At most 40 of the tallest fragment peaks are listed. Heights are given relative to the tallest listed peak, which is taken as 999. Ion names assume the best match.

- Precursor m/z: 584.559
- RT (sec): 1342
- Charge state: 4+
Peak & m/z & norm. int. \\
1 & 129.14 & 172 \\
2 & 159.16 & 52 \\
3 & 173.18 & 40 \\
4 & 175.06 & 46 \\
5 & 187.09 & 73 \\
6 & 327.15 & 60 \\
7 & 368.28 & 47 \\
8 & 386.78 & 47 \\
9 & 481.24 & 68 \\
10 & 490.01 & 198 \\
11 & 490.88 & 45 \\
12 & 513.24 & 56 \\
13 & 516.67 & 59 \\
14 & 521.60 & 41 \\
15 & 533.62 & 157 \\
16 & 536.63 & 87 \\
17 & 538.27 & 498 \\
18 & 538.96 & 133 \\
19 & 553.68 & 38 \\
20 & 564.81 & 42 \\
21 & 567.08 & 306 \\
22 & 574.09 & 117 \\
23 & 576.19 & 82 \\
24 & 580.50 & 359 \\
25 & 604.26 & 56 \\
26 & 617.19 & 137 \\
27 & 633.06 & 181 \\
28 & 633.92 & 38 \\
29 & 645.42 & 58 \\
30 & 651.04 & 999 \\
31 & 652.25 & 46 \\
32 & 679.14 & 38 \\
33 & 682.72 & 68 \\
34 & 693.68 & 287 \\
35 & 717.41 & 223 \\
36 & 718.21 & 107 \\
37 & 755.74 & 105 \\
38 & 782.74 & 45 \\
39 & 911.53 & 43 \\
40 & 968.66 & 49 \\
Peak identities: 175.06: y1, 490.01: y9^2, 604.26: y11^2, 633.06: y12^2, 682.72: y13^2, 782.74: y15^2, 574.09: y16^3, 617.19: y17^3, 651.04: y18^3, 693.68: y19^3, 717.41: y20^3, 755.74: y21^3, 187.09: b2, 386.78: b7^2, 536.63: b10^2, 564.81: b11^2, 368.28: b4-18, 159.16: a2, 580.50: prec-18^4
Candidate: ADAKTEREAVGTQPPGRPLGER
Probability: 0.99
Mods: none; Share of listed intensity explained: 60%; Protein's organism: Methylorubrum extorquens

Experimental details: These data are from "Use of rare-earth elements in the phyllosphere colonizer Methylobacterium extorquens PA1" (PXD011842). The sample was sourced from Methylorubrum extorquens PA1. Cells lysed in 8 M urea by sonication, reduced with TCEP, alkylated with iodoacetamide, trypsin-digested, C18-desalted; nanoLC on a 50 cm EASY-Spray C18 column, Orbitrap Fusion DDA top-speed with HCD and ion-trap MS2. The sample: strain: PA1; material: bacterial cells; setting: in planta (Arabidopsis thaliana phyllosphere). Enzyme used for proteolysis: trypsin. Acquisition: HCD on Orbitrap Fusion. Expect fragment mass errors of up to 0.5 m/z.